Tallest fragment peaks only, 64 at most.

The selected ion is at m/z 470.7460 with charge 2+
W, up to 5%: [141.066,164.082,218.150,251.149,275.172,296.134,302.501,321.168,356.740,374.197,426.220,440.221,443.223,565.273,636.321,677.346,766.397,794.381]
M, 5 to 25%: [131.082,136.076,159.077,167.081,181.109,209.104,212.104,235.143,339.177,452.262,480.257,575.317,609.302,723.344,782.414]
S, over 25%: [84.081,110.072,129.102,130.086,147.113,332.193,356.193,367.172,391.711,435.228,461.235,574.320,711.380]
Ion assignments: 147.113 y1, 218.150 y2, 275.172 y3, 332.193 y4, 461.235 y5, 574.320 y6, 711.380 y7, 356.193 y7++, 782.414 y8, 391.711 y8++, 435.228 y9++, 159.077 b2, 367.172 b4, 480.257 b5, 609.302 b6, 723.344 b8, 794.381 b9, 129.102 y1-H2O, 130.086 y1-NH3, 443.223 y5-H2O, 426.220 y9-H2O++, 141.066 b2-H2O, 212.104 b3-H2O, 131.082 a2, 339.177 a4, 452.262 a5, 181.109 internal AH-CO, 209.104 internal AH, 251.149 internal HL, 296.134 internal SAH, 84.081 immonium K-NH3, 110.072 immonium H
Best match: ASAHLEGGAK
Chance of being right: 0.99
Mods: none; Calculated monoisotopic mass: 939.4774 Da; Mass error: +0.1 ppm; Organism: Nasonia vitripennis; Measured neutral mass: 939.477 Da; Stretches of unproven order: none

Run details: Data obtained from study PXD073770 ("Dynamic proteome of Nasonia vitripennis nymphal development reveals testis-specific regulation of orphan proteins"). Organism of origin: Nasonia vitripennis. Protease for the digest: trypsin. Measured on Q Exactive HF.